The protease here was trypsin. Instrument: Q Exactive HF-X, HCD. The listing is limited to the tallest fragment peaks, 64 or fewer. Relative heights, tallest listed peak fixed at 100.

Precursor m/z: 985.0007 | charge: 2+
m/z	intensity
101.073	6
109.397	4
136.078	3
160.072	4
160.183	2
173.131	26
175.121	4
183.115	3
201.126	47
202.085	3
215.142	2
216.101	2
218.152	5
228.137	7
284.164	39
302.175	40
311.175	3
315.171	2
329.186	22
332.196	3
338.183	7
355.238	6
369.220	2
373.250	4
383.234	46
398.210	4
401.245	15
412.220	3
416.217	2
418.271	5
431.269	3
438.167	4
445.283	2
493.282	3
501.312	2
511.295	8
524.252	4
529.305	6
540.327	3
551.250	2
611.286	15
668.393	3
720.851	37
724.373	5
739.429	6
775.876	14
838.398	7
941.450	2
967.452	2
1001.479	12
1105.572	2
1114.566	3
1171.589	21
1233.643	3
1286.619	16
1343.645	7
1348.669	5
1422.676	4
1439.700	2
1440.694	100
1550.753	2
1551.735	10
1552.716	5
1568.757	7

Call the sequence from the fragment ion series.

For the precursor at m/z 985.0007 in charge state 2+, the neutral mass is 1967.987 Da.

For the y series, read from the C-terminus and start from water plus a proton (19.018):
y1 175.121: +156.103 = R
y2 338.183: +163.062 = Y
y 524.252: +186.069 = perhaps W, or A + D, or E + G (order unknown)
y 611.286: +87.034 = S
y 724.373: +113.087 = L/I
y 1001.479: +277.106 = perhaps N + Y (order unknown)
y 1114.566: +113.087 = L/I
y 1171.589: +57.023 = G
y 1286.619: +115.030 = possibly D
y 1343.645: +57.026 = G
y 1440.694: +97.049 = P
y 1568.757: +128.063 = Q
Beyond the last y ion, up to the whole peptide (MH+): 400.24 = a gap (residues unknown)

From the N-terminus, the b series, with one proton (1.007) as its origin:
b2 201.126: +200.119 = perhaps L/I + S, or T + V (order unknown)
b3 302.175: +101.049 = T
b4 401.245: +99.070 = V
b5 529.305: +128.060 = Q

Together the steps give {200.119}TVQPG{115.030}GL{277.106}LS{186.069}YR, with each open stretch written as its mass. L stands for leucine or isoleucine, which have the same mass.

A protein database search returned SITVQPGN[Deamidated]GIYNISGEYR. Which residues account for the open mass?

200.119 = SI (calculated 200.116)
115.030 = N[Deamidated] (calculated 115.027)
277.106 = YN (calculated 277.106)
186.069 = GE (calculated 186.064)
Peptide mass: 1967.959 Da (calculated).

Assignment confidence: firm, 99%
Fragment annotation:
- immonium Q, 101.073
- immonium Y, 136.078
- a2, 173.131
- y1, 175.121
- b2-H2O, 183.115
- b2, 201.126
- internal IT, 215.142
- internal VQ, 228.137
- b3-H2O, 284.164
- b3, 302.175
- internal TVQ-H2O, 311.175
- internal NIS, 315.171
- internal TVQ, 329.186
- y2, 338.183
- a4, 373.250
- b4-H2O, 383.234
- b4, 401.245
- a5, 501.312
- b5-H2O, 511.295
- y4, 524.252
- b5, 529.305
- y5, 611.286
- y13^2, 720.851
- y6, 724.373
- y14-H2O^2, 775.876
- b9-NH3, 838.398
- y8, 1001.479
- y9, 1114.566
- y10, 1171.589
- y11, 1286.619
- y12, 1343.645
- y13-H2O, 1422.676
- y13, 1440.694
- y14-H2O, 1550.753
- y14-NH3, 1551.735
- y14, 1568.757